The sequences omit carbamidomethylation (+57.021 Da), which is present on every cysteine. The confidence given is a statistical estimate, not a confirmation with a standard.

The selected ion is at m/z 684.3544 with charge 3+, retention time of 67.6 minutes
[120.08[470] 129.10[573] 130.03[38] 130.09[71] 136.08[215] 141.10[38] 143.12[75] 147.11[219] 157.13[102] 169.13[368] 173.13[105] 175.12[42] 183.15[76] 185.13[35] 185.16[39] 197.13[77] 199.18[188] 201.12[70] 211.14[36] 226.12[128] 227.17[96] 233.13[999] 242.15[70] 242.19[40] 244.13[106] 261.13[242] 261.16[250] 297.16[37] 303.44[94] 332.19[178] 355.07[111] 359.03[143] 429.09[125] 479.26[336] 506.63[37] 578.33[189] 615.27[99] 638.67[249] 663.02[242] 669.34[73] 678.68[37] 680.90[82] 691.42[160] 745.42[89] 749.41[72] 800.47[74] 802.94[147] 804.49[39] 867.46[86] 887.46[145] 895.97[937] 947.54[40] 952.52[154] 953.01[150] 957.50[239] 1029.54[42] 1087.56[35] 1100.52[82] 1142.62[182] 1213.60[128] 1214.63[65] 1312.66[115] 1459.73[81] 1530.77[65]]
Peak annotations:
120.08: F immonium
129.10: y1-H2O
130.09: y1-NH3
147.11: y1
197.13: b2-CH4SO
199.18: int LL-CO
227.17: int LL
233.13: a2
244.13: y2-NH3
261.13: b2
261.16: y2
332.19: y3
479.26: y4
578.33: y5
615.27: b11-H2O^2
663.02: precursor-CH4SO^3
678.68: precursor-NH3^3
680.90: y12^2
691.42: y6
745.42: y13^2
802.94: y14^2
804.49: y7
867.46: y15^2
887.46: y16-NH3^2
895.97: b16^2
952.52: y17^2
Hits:
1) M[Oxidation]LGEDELRDATLLVFANK, leaning
2) M[Oxidation]LGEDELRDATILVFANK, doubtful
Neutral mass: 2050.041 Da

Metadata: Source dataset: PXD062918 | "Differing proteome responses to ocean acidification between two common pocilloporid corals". Sample organism: Stylophora pistillata. The sample: material: whole body tissue; treatment: seawater pCO2 ~940 ppm; time: 62 days; medium: seawater at 28 C; method: Q Exactive HF, label-free. The peptides result from digestion with trypsin. Ions fragmented via HCD.